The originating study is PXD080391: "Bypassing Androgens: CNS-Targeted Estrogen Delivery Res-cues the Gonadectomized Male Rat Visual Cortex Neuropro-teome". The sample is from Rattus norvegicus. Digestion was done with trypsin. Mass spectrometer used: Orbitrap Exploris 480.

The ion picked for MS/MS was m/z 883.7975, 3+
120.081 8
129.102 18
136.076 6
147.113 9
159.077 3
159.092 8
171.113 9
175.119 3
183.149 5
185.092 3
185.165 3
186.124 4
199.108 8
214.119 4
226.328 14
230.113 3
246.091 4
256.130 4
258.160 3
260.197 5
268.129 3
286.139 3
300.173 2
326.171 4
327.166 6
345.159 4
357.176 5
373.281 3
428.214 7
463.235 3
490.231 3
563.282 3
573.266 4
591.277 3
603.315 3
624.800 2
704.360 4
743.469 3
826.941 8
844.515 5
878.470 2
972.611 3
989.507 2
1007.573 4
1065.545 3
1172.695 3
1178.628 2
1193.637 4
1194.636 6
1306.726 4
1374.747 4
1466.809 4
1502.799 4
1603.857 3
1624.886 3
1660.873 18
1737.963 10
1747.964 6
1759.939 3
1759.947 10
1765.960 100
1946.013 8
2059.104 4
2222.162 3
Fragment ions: y1-H2O 129.102, imm Y 136.076, y1 147.113, imm W 159.092, a2 171.113, b2 199.108, int(SAA) 230.113, int(PSA) 256.130, y2 260.197, b3-H2O 268.129, b3 286.139, int(PSAA) 327.166, b4 357.176, y3 373.281, b5 428.214, int(YLW) 463.235, int(PSAAY) 490.231, a6 563.282, b6-H2O 573.266, b6 591.277, int(PSAAYL) 603.315, b7 704.360, y7 743.469, y8 844.515, y9 972.611, b9 989.507, y11 1172.695, y13 1374.747, y15 1502.799, y16 1603.857, y17 1660.873, y18 1759.947, y19 1946.013, y20 2059.104, y21 2222.162
Interpretation: TPSAAYLWVGTGASDAEKTGALELLK (prob. 99%)
Modified residues: none
Formula: C119H189N29O39
Calculated monoisotopic mass: 2648.3697 Da
Precursor error: +0.3 ppm
Share of listed intensity explained: 46%
Backbone bonds with an ion: 18 of 25
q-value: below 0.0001
Protein match: Gelsolin (Gsn, Q68FP1)
Residues: 596-621
Taxon: Rattus norvegicus
Measured neutral mass: 2648.371 Da